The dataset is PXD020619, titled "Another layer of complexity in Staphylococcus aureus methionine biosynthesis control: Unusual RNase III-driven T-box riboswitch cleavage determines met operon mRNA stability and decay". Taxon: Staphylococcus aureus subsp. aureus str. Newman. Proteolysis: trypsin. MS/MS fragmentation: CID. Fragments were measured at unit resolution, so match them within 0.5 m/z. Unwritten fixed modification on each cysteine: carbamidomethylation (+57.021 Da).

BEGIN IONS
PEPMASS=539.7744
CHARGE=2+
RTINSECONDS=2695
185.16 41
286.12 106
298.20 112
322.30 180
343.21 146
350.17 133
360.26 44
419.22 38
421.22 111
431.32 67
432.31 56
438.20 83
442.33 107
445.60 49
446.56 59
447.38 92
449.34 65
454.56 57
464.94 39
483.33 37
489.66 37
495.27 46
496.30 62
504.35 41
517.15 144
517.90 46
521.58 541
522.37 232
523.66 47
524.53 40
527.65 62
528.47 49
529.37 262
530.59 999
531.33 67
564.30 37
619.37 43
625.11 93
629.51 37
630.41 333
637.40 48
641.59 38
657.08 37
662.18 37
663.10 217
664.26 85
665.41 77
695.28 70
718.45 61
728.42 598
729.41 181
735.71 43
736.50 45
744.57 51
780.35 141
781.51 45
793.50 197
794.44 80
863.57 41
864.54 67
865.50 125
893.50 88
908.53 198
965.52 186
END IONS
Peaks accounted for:
| m/z | ion |
|---|---|
| 185.16 | y1+ |
| 286.12 | b3+ or y2+ |
| 343.21 | y3+ |
| 421.22 | a4+ |
| 431.32 | b4-H2O+ |
| 442.33 | y4+ |
| 449.34 | b4+ |
| 483.33 | y9++ |
| 529.37 | y5+ |
| 530.59 | p-H2O++ |
| 619.37 | b6-H2O+ |
| 630.41 | y6+ |
| 637.40 | b6+ |
| 718.45 | b7-H2O+ |
| 736.50 | b7+ |
| 793.50 | y7+ |
| 794.44 | y7+ isotope |
| 908.53 | y8+ |
| 965.52 | y9+ |
Proposed peptide: IGDYTSVGTR(+10) (confidence 0.99)
Modifications: a heavy SILAC label on R10; Calculated mass: 1077.5330 Da; Mass error: +1.1 ppm; Cleavages seen: 8 of 9; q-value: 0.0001; Taxon: Staphylococcus aureus; Observed mass: 1077.534 Da; Order taken from the database: G8-T9